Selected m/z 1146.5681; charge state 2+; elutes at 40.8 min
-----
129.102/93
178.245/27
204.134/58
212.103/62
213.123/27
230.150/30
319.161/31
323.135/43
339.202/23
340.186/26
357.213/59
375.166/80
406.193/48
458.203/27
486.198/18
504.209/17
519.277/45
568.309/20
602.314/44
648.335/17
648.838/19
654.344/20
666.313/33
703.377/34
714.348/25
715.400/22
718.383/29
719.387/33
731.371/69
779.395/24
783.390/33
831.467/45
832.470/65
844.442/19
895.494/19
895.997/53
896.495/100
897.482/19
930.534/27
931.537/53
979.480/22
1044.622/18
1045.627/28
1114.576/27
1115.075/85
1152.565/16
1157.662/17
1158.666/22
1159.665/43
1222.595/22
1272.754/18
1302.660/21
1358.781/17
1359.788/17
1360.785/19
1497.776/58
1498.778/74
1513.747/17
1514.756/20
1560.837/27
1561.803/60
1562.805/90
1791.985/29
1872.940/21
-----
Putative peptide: KVEPNYPVE(me)ATAAEIM(ox)LSDGK (85%); else something else (15%)
Theoretical neutral mass: 2291.1355 Da | Mass error: -6.0 ppm | Intensity explained: 45% | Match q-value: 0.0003 | Observed mass: 2291.122 Da | Order taken from the database: K1-E3, P4-N5, P7-E9, A10-A12, A13-E14, G20-K21
Explained peaks:
ion	m/z
y1-H2O	129.102
int PNY	375.166
y15-CH4SO iso1	1498.778
b6	731.371
b3	357.213
y2	204.134
y15-CH4SO	1497.776
y4	406.193
y5	519.277
y6-CH4SO	602.314
a6	703.377
y6	666.313
y3	319.161
precursor-CH4SO++	1114.576
b3-NH3	340.186
b6-NH3	714.348
y7	779.395
b3-H2O	339.202
y9	979.480
y12	1222.595
y7-CH4SO	715.400
b14 iso1	1514.756
b5	568.309
y8-CH4SO	844.442
b12-H2O++ iso1	648.838
b14	1513.747
int EPNY	504.209
b12-H2O++	648.335

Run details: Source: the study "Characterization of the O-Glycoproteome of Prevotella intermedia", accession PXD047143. The sample analysed here came from Prevotella intermedia ATCC 25611 = DSM 20706. The proteins were cleaved with trypsin. Tandem mass spectra were obtained on Orbitrap Fusion Lumos.